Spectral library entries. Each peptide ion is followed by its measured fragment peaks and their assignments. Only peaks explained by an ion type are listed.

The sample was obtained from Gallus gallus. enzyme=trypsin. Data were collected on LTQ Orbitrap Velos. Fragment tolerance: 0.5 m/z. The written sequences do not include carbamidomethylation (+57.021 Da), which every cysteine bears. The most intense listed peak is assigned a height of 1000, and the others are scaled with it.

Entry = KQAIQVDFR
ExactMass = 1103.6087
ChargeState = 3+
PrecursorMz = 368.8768
m/z,height,Ion
120.12,144,imm. F
268.61,266,y4^2
285.12,1000,b5^2
322.22,258,y2
332.79,219,y5^2
334.62,330,b6^2
392.26,53,b7^2
437.24,457,y3
438.25,78,y3 iso1
441.22,278,b4
442.24,66,b4 iso1
536.30,729,y4
537.46,166,y4 iso1
569.45,215,b5
570.52,68,b5 iso1
END
Estimated confidence: 99%

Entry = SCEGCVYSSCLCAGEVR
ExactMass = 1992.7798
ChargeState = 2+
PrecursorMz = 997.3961
m/z,height,Ion
416.28,85,b4-18
460.37,135,y4
691.51,355,y6
693.51,157,b6
787.72,70,y7-17
804.39,185,y7
838.43,156,b7-18
856.58,107,b7
925.59,81,b8-18
943.36,184,b8
964.50,211,y8
965.68,155,y8 iso1
1051.75,353,y9
1138.74,1000,y10
1139.66,214,y10 iso1
1301.76,764,y11
1302.66,264,y11 iso1
1400.81,104,y12
1401.86,89,y12 iso1
1618.03,86,y14
END
Estimated confidence: 99%